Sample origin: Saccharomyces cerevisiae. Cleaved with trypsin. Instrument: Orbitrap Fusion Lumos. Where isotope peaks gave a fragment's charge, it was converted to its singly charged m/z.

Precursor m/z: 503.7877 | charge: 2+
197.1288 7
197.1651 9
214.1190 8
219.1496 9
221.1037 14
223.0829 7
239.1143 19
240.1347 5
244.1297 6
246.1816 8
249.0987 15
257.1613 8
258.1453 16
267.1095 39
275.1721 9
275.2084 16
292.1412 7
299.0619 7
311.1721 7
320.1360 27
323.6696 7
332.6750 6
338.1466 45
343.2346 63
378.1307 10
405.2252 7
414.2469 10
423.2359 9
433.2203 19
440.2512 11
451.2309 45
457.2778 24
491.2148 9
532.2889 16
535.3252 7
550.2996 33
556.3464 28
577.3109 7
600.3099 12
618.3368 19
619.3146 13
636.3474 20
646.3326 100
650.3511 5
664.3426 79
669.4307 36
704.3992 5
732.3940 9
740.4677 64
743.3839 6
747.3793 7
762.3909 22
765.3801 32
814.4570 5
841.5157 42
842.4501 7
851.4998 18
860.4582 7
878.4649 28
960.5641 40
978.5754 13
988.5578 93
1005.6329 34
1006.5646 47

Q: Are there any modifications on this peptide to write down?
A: Yes, the peptide carries formylation on the N-terminus.

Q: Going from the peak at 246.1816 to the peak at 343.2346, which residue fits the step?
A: With a residue mass of 97.0528, proline (P) matches the gap of 97.0530.

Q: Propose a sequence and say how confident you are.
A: [Formyl]-HTAIVNPVK
Probability: 85%

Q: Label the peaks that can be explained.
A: 246.18 -> y2, 343.23 -> y3, 457.28 -> y4, 556.35 -> y5, 669.43 -> y6, 740.47 -> y7, 841.52 -> y8, 267.11 -> b2, 338.15 -> b3, 451.23 -> b4, 550.30 -> b5, 664.34 -> b6, 332.68 -> b6(2+), 860.46 -> b8, 440.25 -> y4-17, 249.10 -> b2-18, 320.14 -> b3-18, 433.22 -> b4-18, 532.29 -> b5-18, 646.33 -> b6-18, 323.67 -> b6-18(2+), 743.38 -> b7-18, 842.45 -> b8-18, 239.11 -> a2, 423.24 -> a4, 636.35 -> a6, 1006.56 -> precursor, 197.13 -> internal-PV, 214.12 -> internal-VN, 311.17 -> internal-VNP